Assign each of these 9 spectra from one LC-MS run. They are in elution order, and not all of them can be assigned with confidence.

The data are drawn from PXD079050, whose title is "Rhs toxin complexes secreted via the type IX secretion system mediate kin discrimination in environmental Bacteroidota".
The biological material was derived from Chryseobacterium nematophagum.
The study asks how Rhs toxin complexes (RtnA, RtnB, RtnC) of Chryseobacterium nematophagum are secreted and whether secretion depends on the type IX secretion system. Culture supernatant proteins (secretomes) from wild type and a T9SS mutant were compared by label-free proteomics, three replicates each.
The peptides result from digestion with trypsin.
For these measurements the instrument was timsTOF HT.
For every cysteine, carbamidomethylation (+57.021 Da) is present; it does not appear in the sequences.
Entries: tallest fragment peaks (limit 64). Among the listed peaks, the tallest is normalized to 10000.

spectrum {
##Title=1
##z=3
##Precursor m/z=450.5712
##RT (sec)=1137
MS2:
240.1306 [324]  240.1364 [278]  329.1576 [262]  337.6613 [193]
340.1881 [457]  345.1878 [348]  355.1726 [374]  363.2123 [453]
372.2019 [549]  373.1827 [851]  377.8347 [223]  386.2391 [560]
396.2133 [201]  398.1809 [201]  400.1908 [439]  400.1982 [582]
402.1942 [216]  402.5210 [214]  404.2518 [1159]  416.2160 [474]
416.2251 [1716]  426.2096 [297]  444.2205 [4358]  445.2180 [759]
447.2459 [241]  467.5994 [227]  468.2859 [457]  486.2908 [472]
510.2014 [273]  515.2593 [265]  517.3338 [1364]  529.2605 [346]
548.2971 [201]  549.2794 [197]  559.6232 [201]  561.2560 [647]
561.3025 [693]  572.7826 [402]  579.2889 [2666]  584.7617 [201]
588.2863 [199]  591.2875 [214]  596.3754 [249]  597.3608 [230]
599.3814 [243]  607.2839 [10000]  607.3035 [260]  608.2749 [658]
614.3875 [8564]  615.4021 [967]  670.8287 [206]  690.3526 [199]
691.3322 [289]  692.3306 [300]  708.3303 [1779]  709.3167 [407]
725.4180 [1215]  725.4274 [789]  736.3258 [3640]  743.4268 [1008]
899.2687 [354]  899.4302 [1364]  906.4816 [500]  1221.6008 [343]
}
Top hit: RDTAYEPIEKK
Match probability: 90%
Monoisotopic mass: 1348.6987 Da
Source protein: OmpH family outer membrane protein (D1631_04805, A0A3M7LE65)
Precursor neutral mass: 1348.692 Da
Peak annotations:
404.2518 → y3
517.3338 → y4
614.3875 → y5
743.4268 → y6
373.1827 → b3
444.2205 → b4
607.2839 → b5
736.3258 → b6
386.2391 → y3-H2O
596.3754 → y5-H2O
597.3608 → y5-NH3
725.4180 → y6-H2O
363.2123 → y6-H2O++
355.1726 → b3-H2O
426.2096 → b4-H2O
345.1878 → a3
416.2251 → a4
579.2889 → a5
708.3303 → a6
340.1881 → int. EPI

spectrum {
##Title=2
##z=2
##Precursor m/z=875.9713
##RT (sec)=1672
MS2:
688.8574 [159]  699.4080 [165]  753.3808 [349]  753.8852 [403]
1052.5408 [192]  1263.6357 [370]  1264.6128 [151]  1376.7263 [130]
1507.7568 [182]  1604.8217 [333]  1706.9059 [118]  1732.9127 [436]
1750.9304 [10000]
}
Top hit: AMIHRVENTPNIEVK
Match probability: 90%
Monoisotopic mass: 1749.9196 Da
Source protein: Thioredoxin reductase (trxB, A0A3M7TGU9)
Precursor neutral mass: 1749.928 Da
Peak annotations:
699.4080 → y6
1052.5408 → b9
1263.6357 → b11
1376.7263 → b12
688.8574 → b12++
753.3808 → b13++
1604.8217 → b14
1750.9304 → precursor
753.8852 → b13++ M+1

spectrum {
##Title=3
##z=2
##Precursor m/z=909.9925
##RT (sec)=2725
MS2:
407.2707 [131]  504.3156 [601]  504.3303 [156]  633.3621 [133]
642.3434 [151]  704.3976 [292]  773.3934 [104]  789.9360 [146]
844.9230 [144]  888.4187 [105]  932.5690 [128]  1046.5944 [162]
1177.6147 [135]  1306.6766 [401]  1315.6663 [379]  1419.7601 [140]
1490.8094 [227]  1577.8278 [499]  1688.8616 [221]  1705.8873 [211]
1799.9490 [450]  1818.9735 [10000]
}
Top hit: LQSAIEMDKVAEPFIK
Match probability: 99%
Monoisotopic mass: 1817.9597 Da
Source protein: Uridylate kinase (pyrH, A0A3M7TFI6)
Precursor neutral mass: 1817.970 Da
Peak annotations:
407.2707 → y3
504.3156 → y4
633.3621 → y5
704.3976 → y6
1046.5944 → y9
1177.6147 → y10
1306.6766 → y11
1419.7601 → y12
1490.8094 → y13
1577.8278 → y14
1705.8873 → y15
642.3434 → b6
773.3934 → b7
888.4187 → b8
1315.6663 → b12
1688.8616 → y15-NH3
844.9230 → y15-NH3++
1818.9735 → precursor

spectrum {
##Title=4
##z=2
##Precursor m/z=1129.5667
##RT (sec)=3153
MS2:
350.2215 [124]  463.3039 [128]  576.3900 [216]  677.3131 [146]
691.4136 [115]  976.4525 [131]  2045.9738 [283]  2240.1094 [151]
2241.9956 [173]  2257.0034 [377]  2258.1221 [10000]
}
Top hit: VLHLLDDAYEIGEITEGNEK
Match probability: 90%
Monoisotopic mass: 2257.1114 Da
Source protein: Phosphoribosylformylglycinamidine cyclo-ligase (purM, A0A3M7THI9)
Precursor neutral mass: 2257.119 Da
Peak annotations:
677.3131 → y6
976.4525 → y9
2045.9738 → y18
350.2215 → b3
463.3039 → b4
576.3900 → b5
691.4136 → b6
2258.1221 → precursor

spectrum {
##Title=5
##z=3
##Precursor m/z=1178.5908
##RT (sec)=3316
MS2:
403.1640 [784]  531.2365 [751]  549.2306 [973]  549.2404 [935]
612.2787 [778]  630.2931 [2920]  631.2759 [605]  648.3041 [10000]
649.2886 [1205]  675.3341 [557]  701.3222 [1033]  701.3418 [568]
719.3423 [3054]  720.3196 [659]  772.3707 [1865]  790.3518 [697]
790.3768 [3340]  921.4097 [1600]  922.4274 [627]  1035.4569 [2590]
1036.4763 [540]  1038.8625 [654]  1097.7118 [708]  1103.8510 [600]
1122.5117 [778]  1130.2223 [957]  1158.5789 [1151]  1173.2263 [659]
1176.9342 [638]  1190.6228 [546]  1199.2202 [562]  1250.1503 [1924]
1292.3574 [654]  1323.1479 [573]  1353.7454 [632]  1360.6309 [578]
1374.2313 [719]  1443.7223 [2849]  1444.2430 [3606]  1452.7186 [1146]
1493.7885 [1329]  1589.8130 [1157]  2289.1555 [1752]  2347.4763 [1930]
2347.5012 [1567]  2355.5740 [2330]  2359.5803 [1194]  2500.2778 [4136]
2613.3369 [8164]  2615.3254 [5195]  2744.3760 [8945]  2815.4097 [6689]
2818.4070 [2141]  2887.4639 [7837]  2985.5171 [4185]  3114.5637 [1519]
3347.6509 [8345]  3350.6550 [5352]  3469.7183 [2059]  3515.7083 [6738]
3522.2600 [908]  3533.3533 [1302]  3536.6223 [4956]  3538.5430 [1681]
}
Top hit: SVSM(ox)QVAAMNPIALDETAVSQETIDKELEIER
Match probability: 90%
Monoisotopic mass: 3532.7277 Da
Source protein: Elongation factor Ts (tsf, A0A3M7L7Q4)
Precursor neutral mass: 3532.751 Da
Peak annotations:
1589.8130 → y13
2289.1555 → y20
1250.1503 → y22++
2613.3369 → y23
2744.3760 → y24
2815.4097 → y25
1443.7223 → y26++
2985.5171 → y27
3347.6509 → y30
549.2306 → b5
648.3041 → b6
719.3423 → b7
790.3768 → b8
1035.4569 → b10
403.1640 → b4-H2O
630.2931 → b6-H2O
631.2759 → b6-NH3
772.3707 → b8-H2O

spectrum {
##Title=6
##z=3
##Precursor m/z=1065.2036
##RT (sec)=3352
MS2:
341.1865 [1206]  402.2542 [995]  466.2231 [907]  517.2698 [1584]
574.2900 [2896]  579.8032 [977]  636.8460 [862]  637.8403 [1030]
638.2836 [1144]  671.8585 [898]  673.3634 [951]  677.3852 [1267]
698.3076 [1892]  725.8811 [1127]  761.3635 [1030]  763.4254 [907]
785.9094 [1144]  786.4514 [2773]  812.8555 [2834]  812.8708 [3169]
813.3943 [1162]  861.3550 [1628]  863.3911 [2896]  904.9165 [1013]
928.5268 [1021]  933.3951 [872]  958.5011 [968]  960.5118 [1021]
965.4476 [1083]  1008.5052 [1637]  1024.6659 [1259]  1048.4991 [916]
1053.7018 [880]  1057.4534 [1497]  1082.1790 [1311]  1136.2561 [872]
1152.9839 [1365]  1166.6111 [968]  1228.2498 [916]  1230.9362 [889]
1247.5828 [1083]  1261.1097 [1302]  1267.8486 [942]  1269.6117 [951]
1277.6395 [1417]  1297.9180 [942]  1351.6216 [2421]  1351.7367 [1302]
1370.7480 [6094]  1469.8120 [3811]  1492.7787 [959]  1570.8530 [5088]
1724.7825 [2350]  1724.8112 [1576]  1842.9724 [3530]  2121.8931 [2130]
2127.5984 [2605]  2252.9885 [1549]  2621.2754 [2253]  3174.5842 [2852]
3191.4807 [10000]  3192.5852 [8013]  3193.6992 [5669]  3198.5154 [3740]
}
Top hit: AVIMEPIM(ox)KLEVVTPEEYM(ox)GDIVGDLNR
Match probability: 50%
Other candidates: AVIM(ox)EPIMKLEVVTPEEYM(ox)GDIVGDLNR 35%
The fragments leave the site open.
Source protein: Elongation factor G (fusA, A0A3M7LG00)
Precursor neutral mass: 3192.589 Da
Peak annotations (first sequence):
517.2698 → y4
574.2900 → y5
673.3634 → y6
786.4514 → y7
958.5011 → y9
1724.7825 → y15
1008.5052 → y26+++
1370.7480 → b12
1469.8120 → b13
1570.8530 → b14
1261.1097 → b22++

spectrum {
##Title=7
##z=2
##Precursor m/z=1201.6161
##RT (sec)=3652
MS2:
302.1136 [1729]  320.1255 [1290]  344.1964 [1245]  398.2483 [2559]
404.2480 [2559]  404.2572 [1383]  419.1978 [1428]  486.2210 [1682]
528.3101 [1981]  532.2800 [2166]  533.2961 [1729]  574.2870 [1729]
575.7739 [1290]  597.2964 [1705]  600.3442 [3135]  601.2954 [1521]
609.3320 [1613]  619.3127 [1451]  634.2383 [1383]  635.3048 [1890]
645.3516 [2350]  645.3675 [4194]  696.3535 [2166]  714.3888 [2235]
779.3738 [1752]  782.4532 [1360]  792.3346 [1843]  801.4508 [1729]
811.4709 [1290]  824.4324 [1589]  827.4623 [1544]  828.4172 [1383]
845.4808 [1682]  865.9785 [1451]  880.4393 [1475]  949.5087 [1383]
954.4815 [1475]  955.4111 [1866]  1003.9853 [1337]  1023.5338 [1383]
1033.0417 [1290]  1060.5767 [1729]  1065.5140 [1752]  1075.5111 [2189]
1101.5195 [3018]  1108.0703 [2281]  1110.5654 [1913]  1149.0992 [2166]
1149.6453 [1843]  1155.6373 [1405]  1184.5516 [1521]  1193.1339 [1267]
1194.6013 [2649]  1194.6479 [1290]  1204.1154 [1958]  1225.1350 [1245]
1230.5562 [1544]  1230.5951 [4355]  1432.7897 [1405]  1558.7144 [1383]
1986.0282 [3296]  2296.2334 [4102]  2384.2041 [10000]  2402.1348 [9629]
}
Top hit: TSMVLLSLNTLQEFEEYKEK
Match probability: 90%
Monoisotopic mass: 2401.2087 Da
Precursor neutral mass: 2401.218 Da
Peak annotations:
404.2480 → y3
696.3535 → y5
1101.5195 → y8
779.3738 → y12++
320.1255 → b3
419.1978 → b4
532.2800 → b5
645.3675 → b6
845.4808 → b8
1060.5767 → b10
1033.0417 → y17-H2O++
302.1136 → b3-H2O
714.3888 → b7-H2O
827.4623 → b8-H2O
1155.6373 → b11-H2O

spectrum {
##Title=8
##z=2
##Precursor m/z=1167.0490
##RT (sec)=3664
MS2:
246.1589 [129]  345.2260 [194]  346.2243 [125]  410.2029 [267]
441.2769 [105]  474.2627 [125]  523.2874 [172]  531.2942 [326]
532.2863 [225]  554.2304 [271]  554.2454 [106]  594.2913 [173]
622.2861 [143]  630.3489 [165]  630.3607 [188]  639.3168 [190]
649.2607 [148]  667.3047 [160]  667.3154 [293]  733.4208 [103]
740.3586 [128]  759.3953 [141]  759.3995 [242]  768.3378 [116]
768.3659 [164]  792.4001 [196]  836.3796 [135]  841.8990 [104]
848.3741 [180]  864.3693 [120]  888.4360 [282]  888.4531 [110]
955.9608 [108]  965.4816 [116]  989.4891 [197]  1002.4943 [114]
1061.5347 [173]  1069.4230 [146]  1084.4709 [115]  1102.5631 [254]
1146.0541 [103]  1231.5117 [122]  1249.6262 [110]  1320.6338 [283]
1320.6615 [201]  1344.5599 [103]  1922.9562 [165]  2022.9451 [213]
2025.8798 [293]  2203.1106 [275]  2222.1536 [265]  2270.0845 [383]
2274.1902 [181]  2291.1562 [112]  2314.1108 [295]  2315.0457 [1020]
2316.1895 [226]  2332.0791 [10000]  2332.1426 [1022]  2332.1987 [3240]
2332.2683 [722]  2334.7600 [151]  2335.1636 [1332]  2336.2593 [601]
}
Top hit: YFNELTNMAM(ox)LTEEVGEVAR
Match probability: 90%
Monoisotopic mass: 2332.0715 Da
Precursor neutral mass: 2332.083 Da
Peak annotations:
246.1589 → y2
345.2260 → y3
474.2627 → y4
531.2942 → y5
630.3607 → y6
759.3995 → y7
888.4360 → y8
989.4891 → y9
1102.5631 → y10
1249.6262 → y11
1320.6338 → y12
2022.9451 → y18
554.2304 → b4
667.3047 → b5
768.3659 → b6
1084.4709 → b9
1231.5117 → b10
639.3168 → a5
740.3586 → a6

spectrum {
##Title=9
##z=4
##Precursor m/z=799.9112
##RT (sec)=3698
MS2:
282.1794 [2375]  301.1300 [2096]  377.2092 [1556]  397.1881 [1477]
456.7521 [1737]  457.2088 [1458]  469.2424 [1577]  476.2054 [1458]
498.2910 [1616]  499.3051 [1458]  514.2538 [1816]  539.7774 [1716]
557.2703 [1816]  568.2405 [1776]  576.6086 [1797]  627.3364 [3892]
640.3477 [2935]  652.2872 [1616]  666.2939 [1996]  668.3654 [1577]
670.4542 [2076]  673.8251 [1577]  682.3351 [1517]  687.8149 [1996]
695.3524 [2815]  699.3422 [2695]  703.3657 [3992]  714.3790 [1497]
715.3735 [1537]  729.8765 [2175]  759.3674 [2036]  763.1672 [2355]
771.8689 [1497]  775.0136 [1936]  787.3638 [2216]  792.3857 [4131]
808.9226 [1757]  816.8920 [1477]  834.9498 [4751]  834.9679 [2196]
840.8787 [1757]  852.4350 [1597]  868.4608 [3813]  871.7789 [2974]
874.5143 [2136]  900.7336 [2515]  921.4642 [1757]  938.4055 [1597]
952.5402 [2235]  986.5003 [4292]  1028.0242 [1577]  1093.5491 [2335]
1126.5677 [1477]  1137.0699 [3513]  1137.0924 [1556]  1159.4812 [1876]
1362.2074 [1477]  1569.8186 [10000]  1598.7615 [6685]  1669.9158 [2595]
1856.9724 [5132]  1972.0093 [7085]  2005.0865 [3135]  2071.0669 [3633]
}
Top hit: LAEALESPISDVDGMVIAAHSDTGM(ox)LPLLSK
Match probability: 90%
Monoisotopic mass: 3195.6043 Da
Source protein: Malate dehydrogenase (D1631_07460, A0A3M7LBH1)
Precursor neutral mass: 3195.616 Da
Peak annotations:
670.4542 → y6
874.5143 → y8
1569.8186 → y15
834.9498 → y16++
1856.9724 → y18
1972.0093 → y19
986.5003 → y19++
2071.0669 → y20
1093.5491 → y21++
1137.0699 → y22++
498.2910 → b5
627.3364 → b6
714.3790 → b7
1126.5677 → b11